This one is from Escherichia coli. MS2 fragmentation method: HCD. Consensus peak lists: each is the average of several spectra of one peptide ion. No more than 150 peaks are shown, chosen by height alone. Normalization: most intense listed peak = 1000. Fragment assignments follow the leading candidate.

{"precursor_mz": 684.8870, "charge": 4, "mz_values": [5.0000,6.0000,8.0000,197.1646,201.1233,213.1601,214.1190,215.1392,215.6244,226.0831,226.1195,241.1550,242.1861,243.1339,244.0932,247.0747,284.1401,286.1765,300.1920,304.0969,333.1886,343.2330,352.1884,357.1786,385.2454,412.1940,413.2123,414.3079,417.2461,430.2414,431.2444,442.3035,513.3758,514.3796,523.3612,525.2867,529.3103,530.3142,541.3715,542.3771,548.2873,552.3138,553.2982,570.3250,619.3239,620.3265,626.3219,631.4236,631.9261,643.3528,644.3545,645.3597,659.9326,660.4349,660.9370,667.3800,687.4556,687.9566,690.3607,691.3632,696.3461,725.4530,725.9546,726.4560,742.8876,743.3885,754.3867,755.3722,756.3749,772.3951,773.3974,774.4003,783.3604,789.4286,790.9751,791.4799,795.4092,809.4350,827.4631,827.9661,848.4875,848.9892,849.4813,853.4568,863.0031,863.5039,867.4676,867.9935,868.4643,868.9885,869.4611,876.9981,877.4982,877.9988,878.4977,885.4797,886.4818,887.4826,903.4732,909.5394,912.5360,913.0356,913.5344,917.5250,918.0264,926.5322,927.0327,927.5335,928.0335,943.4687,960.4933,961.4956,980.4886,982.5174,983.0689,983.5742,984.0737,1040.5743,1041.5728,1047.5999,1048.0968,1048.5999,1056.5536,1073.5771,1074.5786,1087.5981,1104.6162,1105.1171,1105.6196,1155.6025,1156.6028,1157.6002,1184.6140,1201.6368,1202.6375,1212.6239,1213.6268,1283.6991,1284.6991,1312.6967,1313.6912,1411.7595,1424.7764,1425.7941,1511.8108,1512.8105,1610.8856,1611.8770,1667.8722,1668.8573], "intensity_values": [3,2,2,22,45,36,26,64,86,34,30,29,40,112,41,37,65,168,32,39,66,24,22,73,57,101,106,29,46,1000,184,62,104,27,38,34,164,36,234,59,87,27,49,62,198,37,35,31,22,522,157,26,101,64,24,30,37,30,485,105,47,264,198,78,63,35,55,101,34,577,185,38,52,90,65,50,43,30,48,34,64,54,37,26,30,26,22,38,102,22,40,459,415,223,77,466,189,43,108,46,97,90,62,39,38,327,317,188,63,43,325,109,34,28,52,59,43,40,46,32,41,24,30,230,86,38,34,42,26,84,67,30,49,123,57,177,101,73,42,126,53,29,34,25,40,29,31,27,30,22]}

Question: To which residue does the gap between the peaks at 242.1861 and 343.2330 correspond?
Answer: Gap: 101.0469 | Match: threonine (T) | Residue mass: 101.0477

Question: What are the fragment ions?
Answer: 333.1886: y3 | 430.2414: y4 | 215.6244: y4++ | 529.3103: y5 | 643.3528: y6 | 772.3951: y7 | 885.4797: y8 | 1041.5728: y10 | 242.1861: b2 | 343.2330: b3 | 442.3035: b4 | 541.3715: b5 | 631.4236: b12++ | 659.9326: b13++ | 725.4530: b14++ | 790.9751: b15++ | 848.4875: b16++ | 876.9981: b17++ | 926.5322: b18++ | 983.0689: b19++ | 1047.5999: b20++ | 1104.6162: b21++ | 413.2123: y4-NH3 | 626.3219: y6-NH3 | 754.3867: y7-H2O | 755.3722: y7-NH3 | 867.4676: y8-H2O | 523.3612: b5-H2O | 867.9935: b17-H2O++ | 917.5250: b18-H2O++ | 414.3079: a4 | 513.3758: a5 | 201.1233: int. TV | 213.1601: int. VL | 214.1190: int. NV | 215.1392: int. IT | 226.0831: int. EN-H2O | 243.1339: int. LE | 244.0932: int. EN | 247.0747: int. MD | 300.1920: int. TVV | 304.0969: int. MDG | 357.1786: int. LEN | 431.2444: y4 iso1 | 514.3796: a5 iso1 | 530.3142: y5 iso1 | 542.3771: b5 iso1 | 631.9261: b12++ iso1 | 644.3545: y6 iso1 | 645.3597: y6 iso2 | 660.4349: b13++ iso1 | 660.9370: b13++ iso2 | 725.9546: b14++ iso1 | 726.4560: b14++ iso2 | 756.3749: y7-NH3 iso1 | 773.3974: y7 iso1 | 774.4003: y7 iso2 | 791.4799: b15++ iso1 | 848.9892: b16++ iso1 | 849.4813: b16++ iso2 | 877.4982: b17++ iso1 | 877.9988: b17++ iso2 | 878.4977: b17++ iso3 | 886.4818: y8 iso1 | 887.4826: y8 iso2 | 918.0264: b18-H2O++ iso1 | 927.0327: b18++ iso1 | 927.5335: b18++ iso2 | 928.0335: b18++ iso3 | 983.5742: b19++ iso1 | 984.0737: b19++ iso2 | 1048.0968: b20++ iso1 | 1048.5999: b20++ iso2 | 1105.1171: b21++ iso1 | 1105.6196: b21++ iso2

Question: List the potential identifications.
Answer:
1. KITVVPILRAGLGMMDGVLENVPSAR | secure, 99%

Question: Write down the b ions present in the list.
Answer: b2, b3, b4, b5, b12, b13, b14, b15, b16, b17, b18, b19, b20 and b21.

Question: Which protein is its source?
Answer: Uracil phosphoribosyltransferase (upp, P0A8F0), residues 70 to 95.